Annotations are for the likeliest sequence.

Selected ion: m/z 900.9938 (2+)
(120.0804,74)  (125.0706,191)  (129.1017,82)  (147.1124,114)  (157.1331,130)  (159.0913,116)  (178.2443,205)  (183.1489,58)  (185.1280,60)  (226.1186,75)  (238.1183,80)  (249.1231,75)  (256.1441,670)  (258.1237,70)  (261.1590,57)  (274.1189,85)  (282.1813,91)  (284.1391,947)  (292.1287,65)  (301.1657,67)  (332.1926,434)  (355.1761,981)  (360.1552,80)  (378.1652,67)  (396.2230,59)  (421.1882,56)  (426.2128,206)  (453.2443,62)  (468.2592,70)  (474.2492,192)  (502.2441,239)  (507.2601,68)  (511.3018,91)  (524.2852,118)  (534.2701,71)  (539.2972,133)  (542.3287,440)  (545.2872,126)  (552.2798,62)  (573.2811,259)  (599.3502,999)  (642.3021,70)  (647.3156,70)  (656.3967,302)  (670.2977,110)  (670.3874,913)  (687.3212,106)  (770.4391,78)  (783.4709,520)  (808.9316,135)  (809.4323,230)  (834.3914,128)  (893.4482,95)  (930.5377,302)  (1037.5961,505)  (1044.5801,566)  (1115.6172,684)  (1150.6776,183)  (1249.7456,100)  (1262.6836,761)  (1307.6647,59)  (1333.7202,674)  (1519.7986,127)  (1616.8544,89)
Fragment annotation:
147.1124 → y1 +K
332.1926 → y3 +GQ
542.3287 → y5 +PI
599.3502 → y6 +G
670.3874 → y7 +A
783.4709 → y8 +I
930.5377 → y9 +F
1044.5801 → y10 +N
1115.6172 → y11 +A
1262.6836 → y12 +F
1333.7202 → y13 +A
1519.7986 → y14 +W
1616.8544 → y15 +P
808.9316 → y15^2
185.1280 → b2 +AL
282.1813 → b3 +P
468.2592 → b4 +W
539.2972 → b5 +A
129.1017 → y1-H2O
157.1331 → a2
511.3018 → a5
226.1186 → internal-AGP
256.1441 → internal-PW-CO
258.1237 → internal-WA
261.1590 → internal-FI
284.1391 → internal-PW
355.1761 → internal-PWA
396.2230 → internal-PIGQ
502.2441 → internal-PWAF
573.2811 → internal-PWAFA
687.3212 → internal-PWAFAN
120.0804 → imm F
159.0913 → imm W
809.4323 → y15^2 isotope
Leading candidate: ALPWAFANFIAGPIGQK (confidence 99%)
Mods: none | Calculated monoisotopic mass: 1799.9723 Da | Mass error: +0.4 ppm | Intensity explained: 76% | Bonds covered: 13 of 16
Probable second peptide in the scan: FGSFIVLPGINPGLLEK, 2+, precursor 901.01. Ions: b3 292.1287, b5 552.2798, y6 656.3967, y7 770.4391, y10 1037.5961, y11 1150.6776, y12 1249.7456

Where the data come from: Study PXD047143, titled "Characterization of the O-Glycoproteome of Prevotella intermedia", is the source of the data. The sample was obtained from Prevotella intermedia ATCC 25611 = DSM 20706. Protease: trypsin. Instrument of acquisition: Orbitrap Fusion Lumos.